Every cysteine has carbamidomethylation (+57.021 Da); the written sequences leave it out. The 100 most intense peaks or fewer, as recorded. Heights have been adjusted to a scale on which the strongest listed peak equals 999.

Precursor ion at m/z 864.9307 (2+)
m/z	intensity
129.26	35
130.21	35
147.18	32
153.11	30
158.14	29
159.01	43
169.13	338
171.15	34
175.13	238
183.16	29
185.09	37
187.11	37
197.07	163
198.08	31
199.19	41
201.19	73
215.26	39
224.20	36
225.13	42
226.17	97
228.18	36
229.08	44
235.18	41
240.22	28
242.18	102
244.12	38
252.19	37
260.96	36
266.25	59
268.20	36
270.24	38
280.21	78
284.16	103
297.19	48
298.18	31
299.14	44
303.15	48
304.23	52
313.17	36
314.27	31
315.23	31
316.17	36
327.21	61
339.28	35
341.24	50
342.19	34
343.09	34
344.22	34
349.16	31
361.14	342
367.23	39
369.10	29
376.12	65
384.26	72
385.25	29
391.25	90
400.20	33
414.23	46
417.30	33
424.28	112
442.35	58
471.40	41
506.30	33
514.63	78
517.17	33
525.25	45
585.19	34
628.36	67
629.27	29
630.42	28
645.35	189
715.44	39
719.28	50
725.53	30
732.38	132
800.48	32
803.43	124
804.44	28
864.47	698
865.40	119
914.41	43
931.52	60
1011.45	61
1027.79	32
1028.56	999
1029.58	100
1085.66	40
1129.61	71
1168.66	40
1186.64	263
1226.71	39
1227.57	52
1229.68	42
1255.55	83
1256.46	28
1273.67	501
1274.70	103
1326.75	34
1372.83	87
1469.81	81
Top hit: ASTPVSGTPQASPMIER
Reliability: 99%
Modifications: none
Molecular formula: C72H121N21O26S
Calculated monoisotopic mass: 1727.8512 Da
Precursor mass error: -2.5 ppm
Intensity explained: 43%
Cleavages seen: 14 of 16
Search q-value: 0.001
Taxon: Homo sapiens
Observed mass: 1727.847 Da
Interpreted peaks:
| m/z | ion |
|---|---|
| 175.13 | y1 |
| 304.23 | y2 |
| 417.30 | y3 |
| 645.35 | y5 |
| 732.38 | y6 |
| 803.43 | y7 |
| 931.52 | y8 |
| 1028.56 | y9 |
| 1129.61 | y10 |
| 1186.64 | y11 |
| 1273.67 | y12 |
| 1372.83 | y13 |
| 1469.81 | y14 |
| 159.01 | b2 |
| 158.14 | y1-NH3 |
| 400.20 | y3-NH3 |
| 715.44 | y6-NH3 |
| 1168.66 | y11-H2O |
| 1255.55 | y12-H2O |
| 242.18 | b3-H2O |
| 339.28 | b4-H2O |
| 525.25 | b6-H2O |
| 804.44 | y7 iso1 |
| 1029.58 | y9 iso1 |
| 1256.46 | y12-H2O iso1 |
| 1274.70 | y12 iso1 |

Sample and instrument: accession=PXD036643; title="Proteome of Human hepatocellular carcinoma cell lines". The sample was taken from Homo sapiens. Cells lysed in T-PER with sonication, FASP trypsin digestion, high-pH reversed-phase tip fractionation into six fractions; nanoLC C18 80-min gradient on Orbitrap Fusion Lumos, DDA with HCD and ion-trap MS2. Sample conditions: run type: fraction series; strain: HCCLM3; material: cultured cells; health: hepatocellular carcinoma; medium: DMEM with 10% fetal bovine serum; extract: whole-cell lysate tryptic peptides, high-pH reversed-phase fractionated; fraction: 3. Digestion protease: trypsin. Fragmented by HCD. MS2 resolution: low (0.5 m/z tolerance).